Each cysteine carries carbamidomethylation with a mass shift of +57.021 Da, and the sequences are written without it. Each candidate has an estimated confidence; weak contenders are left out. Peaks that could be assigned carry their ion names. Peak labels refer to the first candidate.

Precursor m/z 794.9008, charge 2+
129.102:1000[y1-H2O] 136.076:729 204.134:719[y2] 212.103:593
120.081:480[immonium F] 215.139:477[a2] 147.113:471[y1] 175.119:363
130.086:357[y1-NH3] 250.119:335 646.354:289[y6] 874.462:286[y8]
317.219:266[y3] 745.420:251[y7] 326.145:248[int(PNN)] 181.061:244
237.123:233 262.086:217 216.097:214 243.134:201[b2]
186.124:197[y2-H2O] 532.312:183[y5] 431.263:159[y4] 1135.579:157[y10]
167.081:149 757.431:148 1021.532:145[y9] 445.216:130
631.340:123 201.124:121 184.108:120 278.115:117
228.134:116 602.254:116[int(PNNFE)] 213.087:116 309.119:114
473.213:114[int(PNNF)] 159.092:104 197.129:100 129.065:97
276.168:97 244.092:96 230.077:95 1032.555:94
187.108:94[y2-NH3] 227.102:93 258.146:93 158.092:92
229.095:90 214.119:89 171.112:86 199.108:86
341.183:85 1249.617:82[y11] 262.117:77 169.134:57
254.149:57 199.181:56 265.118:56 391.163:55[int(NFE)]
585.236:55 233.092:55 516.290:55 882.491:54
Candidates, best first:
1. LEPNNFEVNTNLGK: near certain, 99%
Modified residues: none
Formula: C69H109N19O24
Calculated monoisotopic mass: 1587.7893 Da
Error: -1.4 ppm
Explained intensity: 51%
Backbone bonds with an ion: 12 of 13
From protein: TPR domain protein (TDE_1127, Q73NM5)
Neutral mass: 1587.787 Da
Order taken from the database: L1-E2

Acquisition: Derived from Treponema denticola ATCC 35405. Sample conditions: strain: ATCC 35405. Peptides were produced with trypsin as the protease. Analysis was carried out on Q Exactive.